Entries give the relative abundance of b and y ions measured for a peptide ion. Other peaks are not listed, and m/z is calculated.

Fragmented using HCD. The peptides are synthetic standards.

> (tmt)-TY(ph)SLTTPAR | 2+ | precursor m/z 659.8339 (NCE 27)
175.119	76	y(1)
331.218	13	b(1)
343.209	100	y(3)
444.257	58	y(4)
545.304	22	y(5)
774.364	21	b(4)
875.411	29	b(5)
976.459	27	b(6)
1144.549	36	b(8)

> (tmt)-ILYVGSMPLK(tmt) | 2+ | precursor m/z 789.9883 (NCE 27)
343.254	74	b(1)
376.276	32	y(1)
456.338	66	b(2)
586.413	100	y(3)
619.402	65	b(3)
717.453	21	y(4)
718.470	73	b(4)
775.492	19	b(5)
804.485	19	y(5)
861.507	86	y(6)
862.524	45	b(6)
960.575	38	y(7)
993.564	42	b(7)
1123.638	43	y(8)
1203.701	9	b(9)
1236.722	37	y(9)

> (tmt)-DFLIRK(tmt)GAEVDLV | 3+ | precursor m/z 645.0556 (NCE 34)
345.197	67	b(1)
605.350	33	b(3)
794.985	67	y(12)²⁺
851.998	100	b(11)²⁺